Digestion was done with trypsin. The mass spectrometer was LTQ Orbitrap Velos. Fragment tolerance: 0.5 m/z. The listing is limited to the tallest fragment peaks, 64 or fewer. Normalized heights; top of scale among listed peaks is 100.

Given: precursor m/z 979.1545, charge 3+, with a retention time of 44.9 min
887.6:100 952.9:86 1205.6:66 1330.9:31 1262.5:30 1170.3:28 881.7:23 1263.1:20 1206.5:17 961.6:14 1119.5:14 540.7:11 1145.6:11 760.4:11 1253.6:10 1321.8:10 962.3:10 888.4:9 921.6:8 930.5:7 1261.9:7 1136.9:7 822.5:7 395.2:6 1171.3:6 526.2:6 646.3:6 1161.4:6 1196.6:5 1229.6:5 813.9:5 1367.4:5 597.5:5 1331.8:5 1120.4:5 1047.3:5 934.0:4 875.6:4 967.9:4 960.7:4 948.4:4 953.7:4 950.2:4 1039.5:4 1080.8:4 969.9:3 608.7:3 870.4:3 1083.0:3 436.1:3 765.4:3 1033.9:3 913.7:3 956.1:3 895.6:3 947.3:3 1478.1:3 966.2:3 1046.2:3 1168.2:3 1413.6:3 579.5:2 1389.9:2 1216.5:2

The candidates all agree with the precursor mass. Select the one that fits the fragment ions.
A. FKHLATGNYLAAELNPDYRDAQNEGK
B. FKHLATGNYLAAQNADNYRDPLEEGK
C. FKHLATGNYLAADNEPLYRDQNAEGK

Choose A, FKHLATGNYLAAELNPDYRDAQNEGK. Matched b and y ion counts: 19 for A, 15 for B and 16 for C.

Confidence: very high, 99%
Assigned peaks: 395.2 [b3-H2O], 526.2 [b4], 540.7 [y9(2+)], 646.3 [y6], 760.4 [y13(2+)], 765.4 [b14(2+)], 822.5 [b15(2+)], 881.7 [y24-H2O(3+)], 887.6 [y24(3+)], 952.9 [y17(2+)], 1119.5 [y20(2+)], 1145.6 [b10 or b20(2+)], 1170.3 [y21(2+)], 1205.6 [y22(2+)], 1262.5 [y23(2+)], 1321.8 [y24-H2O(2+)], 1330.9 [y24(2+)]